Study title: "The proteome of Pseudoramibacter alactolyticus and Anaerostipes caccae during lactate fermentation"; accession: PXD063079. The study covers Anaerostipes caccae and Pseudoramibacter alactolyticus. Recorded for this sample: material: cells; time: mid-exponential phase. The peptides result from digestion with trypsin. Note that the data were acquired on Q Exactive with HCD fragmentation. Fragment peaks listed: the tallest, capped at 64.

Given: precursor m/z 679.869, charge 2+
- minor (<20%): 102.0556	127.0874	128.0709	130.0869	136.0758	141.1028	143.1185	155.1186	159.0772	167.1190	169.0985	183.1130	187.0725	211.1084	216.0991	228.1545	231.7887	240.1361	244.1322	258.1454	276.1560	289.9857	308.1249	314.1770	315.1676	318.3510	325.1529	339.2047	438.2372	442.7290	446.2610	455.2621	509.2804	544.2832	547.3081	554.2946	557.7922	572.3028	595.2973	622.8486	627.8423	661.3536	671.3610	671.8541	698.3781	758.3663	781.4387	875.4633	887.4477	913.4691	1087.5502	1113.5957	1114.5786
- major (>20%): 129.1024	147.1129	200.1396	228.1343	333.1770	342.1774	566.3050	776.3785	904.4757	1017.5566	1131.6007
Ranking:
  NLNLKDNTIGEK [firm, 99%]
Molecular formula: C57H99N17O21
Bonds covered: 11 of 11
Species: Anaerostipes caccae
Neutral mass: 1357.723 Da
Residues the ladder does not order: none
Fragment matches:
mz,ion
147.1129,y1
276.1560,y2
333.1770,y3
446.2610,y4
547.3081,y5
661.3536,y6
776.3785,y7
904.4757,y8
1017.5566,y9
509.2804,y9++
1131.6007,y10
566.3050,y10++
622.8486,y11++
228.1343,b2
342.1774,b3
455.2621,b4
698.3781,b6
913.4691,b8
129.1024,y1-H2O
130.0869,y1-NH3
258.1454,y2-H2O
315.1676,y3-H2O
758.3663,y7-H2O
887.4477,y8-NH3
1113.5957,y10-H2O
1114.5786,y10-NH3
557.7922,y10-NH3++
211.1084,b2-NH3
325.1529,b3-NH3
438.2372,b4-NH3
200.1396,a2
671.3610,precursor-NH3++
159.0772,internal GE-CO
187.0725,internal GE
216.0991,internal NT
102.0556,immonium E